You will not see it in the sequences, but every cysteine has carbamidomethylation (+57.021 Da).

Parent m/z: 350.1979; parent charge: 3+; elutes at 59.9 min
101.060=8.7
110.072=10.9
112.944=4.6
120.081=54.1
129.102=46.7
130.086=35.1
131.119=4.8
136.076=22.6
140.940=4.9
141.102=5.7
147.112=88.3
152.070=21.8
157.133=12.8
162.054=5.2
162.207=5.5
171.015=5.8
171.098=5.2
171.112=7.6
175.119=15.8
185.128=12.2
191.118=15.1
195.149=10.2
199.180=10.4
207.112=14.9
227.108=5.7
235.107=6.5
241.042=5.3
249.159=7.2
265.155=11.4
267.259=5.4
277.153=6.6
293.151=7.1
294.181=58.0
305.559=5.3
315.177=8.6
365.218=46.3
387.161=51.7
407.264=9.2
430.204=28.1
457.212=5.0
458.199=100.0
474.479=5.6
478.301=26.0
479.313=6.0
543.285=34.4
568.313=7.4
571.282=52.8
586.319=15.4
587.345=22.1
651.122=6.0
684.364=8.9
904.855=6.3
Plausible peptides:
  DRDALLAFK: 99%
Monoisotopic mass: 1047.5713 Da
Precursor mass error: +0.5 ppm
Explained intensity: 67%
Cleavages seen: 6 of 8
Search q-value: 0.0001
Protein: Leucine-rich repeat-containing N-terminal plant-type domain-containing protein (AXG93_3235s1060, A0A176WNX8)
Taxon: Marchantia polymorpha
Order not fixed by the main ion series: D1-D3
Assignments:
mz,ion
120.081,immonium F
129.102,y1-H2O
130.086,y1-NH3
147.112,y1
157.133,internal-AL-CO
185.128,internal-AL
277.153,y2-NH3
294.181,y2
365.218,y3
387.161,b3
430.204,a4
458.199,b4
478.301,y4
543.285,a5
571.282,b5
684.364,b6

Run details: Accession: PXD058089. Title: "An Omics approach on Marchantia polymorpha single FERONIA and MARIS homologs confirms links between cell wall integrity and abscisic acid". The sample was prepared from Marchantia polymorpha. The sample: run type: fraction series; material: thallus with rhizoids; pooled conditions: Tak-1, Tak-2, Mpfer-1, Mpmri-1; extract: strong cation exchange fractionation; fraction: SCX fraction 8. Protease: trypsin. MS2 spectra: HCD, acquired on Q Exactive Plus.